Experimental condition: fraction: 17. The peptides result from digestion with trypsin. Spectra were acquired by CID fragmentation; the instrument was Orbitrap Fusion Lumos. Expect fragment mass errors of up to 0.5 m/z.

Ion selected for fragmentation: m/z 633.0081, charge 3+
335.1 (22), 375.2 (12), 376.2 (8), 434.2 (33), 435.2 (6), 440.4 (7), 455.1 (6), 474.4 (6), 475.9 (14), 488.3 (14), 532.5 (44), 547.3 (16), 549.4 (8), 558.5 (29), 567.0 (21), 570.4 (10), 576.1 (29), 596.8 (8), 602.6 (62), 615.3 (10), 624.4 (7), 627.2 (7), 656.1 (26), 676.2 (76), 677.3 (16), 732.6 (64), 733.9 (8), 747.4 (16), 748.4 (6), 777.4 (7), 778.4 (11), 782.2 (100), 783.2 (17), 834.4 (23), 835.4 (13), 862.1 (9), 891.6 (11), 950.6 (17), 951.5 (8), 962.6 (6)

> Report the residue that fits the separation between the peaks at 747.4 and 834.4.
The two peaks differ by 87.0; this matches serine (S), residue mass 87.0.

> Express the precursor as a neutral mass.
It is 1896.002 Da, since (m/z − 1.00728) × 3 gives that value.

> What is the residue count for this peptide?
The peptide is 14 residues long.

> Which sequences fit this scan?
[TMT6plex]-FYELPALSAEIVC[Carbamidomethyl]R
Probability correct: 0.99
Alternative assignments: -

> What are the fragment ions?
y2 = 335.1, y3 = 434.2, y3+i = 435.2, b5^2 = 440.4, y8^2 = 474.4, b6^2 = 475.9, b7^2 = 532.5, y4 = 547.3, y10-H2O^2 = 549.4, y10^2 = 558.5, b8-H2O^2 = 567.0, b8^2 = 576.1, b9-H2O^2 = 602.6, y11^2 = 615.3, precursor-H2O^3 = 627.2, b10^2 or y5 = 676.2, b11^2 = 732.6, y6 = 747.4, y6+i = 748.4, b12^2 = 782.2, y7 = 834.4, y7+i = 835.4, b13^2 = 862.1, b6 = 950.6, b6+i = 951.5

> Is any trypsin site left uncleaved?
Zero.

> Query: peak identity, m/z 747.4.
The peak at m/z 747.4 is the ion y6, which here means the last 6 residues (AEIVCR), charge 1+.

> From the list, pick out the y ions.
y2, y3, y4, y6, y7, y8, y10 and y11.

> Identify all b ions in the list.
b5, b6, b7, b8, b11, b12 and b13.